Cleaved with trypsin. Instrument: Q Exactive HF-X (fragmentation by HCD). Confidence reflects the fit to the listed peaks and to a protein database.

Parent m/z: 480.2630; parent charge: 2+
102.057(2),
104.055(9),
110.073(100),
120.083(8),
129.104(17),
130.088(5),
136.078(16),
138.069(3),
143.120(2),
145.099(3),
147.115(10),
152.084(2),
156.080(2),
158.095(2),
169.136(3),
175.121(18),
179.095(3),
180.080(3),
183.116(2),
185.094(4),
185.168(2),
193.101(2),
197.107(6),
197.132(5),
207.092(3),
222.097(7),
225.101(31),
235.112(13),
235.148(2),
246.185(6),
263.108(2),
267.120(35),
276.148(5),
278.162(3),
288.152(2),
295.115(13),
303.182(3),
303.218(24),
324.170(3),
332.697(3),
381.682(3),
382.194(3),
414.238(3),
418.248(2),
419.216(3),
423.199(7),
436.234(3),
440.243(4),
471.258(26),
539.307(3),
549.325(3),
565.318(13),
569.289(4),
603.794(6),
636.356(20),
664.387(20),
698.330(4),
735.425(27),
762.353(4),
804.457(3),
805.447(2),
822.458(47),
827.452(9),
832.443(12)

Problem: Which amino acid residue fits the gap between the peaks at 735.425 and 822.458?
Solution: For a gap of 87.033, the match is serine (S), with residue mass 87.032.

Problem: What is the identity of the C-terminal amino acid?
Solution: Arginine [R].

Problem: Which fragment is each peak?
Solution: 110.073 imm H, 822.458 y7, 225.101 b2, 735.425 y6, 471.258 precursor-H2O(2+), 636.356 y5, 175.121 y1, 120.083 imm F, 197.107 a2, 207.092 b2-H2O, 436.234 y3, 549.325 y4, 324.170 b3, 158.095 y1-NH3

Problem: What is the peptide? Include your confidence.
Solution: HSVSIFNR
Confidence in the match: very high, 98%

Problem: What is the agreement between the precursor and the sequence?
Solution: Theoretical m/z 480.2565; mass error +13.5 ppm.

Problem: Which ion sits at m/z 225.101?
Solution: The ion observed at m/z 225.101 is b2. It represents the first 2 residues (HS), charge 1+.

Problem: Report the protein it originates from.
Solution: 6-phosphogluconate dehydrogenase, decarboxylating (gndA, A0A1D2LDY5, Brochothrix thermosphacta), residues 27 to 34.

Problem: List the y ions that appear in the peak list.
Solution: y1, y3, y4, y5, y6 and y7.